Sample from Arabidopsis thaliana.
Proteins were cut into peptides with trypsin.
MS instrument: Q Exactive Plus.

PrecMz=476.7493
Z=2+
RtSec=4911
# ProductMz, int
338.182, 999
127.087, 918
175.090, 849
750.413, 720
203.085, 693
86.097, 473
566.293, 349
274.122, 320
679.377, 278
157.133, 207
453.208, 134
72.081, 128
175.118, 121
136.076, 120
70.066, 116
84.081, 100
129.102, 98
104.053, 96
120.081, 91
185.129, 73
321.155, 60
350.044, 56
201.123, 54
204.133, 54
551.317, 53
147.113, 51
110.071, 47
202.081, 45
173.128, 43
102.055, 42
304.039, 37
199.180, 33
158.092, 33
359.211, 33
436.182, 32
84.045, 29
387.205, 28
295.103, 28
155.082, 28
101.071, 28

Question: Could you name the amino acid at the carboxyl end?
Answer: Residue: arginine (R).

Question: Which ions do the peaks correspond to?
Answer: y1 +R 175.12; y2 +Y 338.18; y3 +D 453.21; y4 +I 566.29; y5 +I 679.38; y6 +A 750.41; b2 +AM 203.09; b3 +A 274.12; b4 +I 387.21; y1-NH3 158.09; y2-NH3 321.16; y3-NH3 436.18; a2 175.09; a4 359.21; internal AI-CO 157.13; internal AI 185.13; Imm-L/I 86.10; Imm-M 104.05; Imm-Y 136.08

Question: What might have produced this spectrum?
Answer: AMAIIDYR (very high)

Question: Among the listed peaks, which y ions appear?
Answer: y1, y2, y3, y4, y5 and y6.

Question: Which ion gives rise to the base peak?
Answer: The ion y2 gives the peak at m/z 338.182; it corresponds to the last 2 residues (YR), charge 1+.